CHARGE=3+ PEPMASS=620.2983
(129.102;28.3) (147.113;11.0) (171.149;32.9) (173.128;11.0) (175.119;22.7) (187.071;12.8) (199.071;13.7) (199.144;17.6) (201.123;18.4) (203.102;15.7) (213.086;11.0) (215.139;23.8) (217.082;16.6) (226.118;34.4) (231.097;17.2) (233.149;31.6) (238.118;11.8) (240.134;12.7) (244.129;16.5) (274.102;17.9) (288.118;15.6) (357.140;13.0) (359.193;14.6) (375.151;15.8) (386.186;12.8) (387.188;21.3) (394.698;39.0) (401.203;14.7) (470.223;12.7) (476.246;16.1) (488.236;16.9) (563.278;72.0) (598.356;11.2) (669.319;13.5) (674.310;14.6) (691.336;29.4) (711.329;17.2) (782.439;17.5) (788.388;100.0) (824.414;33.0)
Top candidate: (+42.01)-MENQLLTAGAGETQPEK
Confidence in the match: 40%
Precursor neutral mass: 1857.873 Da
Fragment matches:
* 129.102 = y1-H2O
* 147.113 = y1
* 386.186 = y7-NH3^2
* 394.698 = y7^2
* 788.388 = y7

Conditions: Organism(s): Danio rerio. Sample details: material: whole larvae; time: 6 days post fertilization. The peptides result from digestion with trypsin. The instrument in this experiment was Q Exactive.